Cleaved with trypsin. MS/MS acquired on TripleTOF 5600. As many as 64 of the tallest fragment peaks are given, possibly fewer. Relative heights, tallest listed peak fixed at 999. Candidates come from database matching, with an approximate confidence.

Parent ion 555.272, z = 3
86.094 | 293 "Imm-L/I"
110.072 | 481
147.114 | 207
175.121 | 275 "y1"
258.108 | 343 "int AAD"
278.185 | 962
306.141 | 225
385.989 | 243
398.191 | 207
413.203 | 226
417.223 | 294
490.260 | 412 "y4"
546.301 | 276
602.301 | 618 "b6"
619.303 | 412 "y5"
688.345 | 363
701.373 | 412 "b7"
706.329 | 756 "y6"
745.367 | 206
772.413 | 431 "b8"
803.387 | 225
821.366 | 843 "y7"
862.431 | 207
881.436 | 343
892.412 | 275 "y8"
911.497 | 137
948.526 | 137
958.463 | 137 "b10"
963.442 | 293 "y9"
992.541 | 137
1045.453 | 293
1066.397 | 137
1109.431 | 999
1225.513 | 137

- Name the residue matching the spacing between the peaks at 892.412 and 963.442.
  The spacing comes out at 71.030. That corresponds to alanine (A), residue mass 71.037.

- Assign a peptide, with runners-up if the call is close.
  VGAC(+57.02)TLVAADSETVDR (99%)

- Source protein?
  Aspartate aminotransferase (aspC, P00509), residues 255 to 270.

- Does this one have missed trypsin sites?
  There are none.

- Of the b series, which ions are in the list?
  b6, b7, b8 and b10.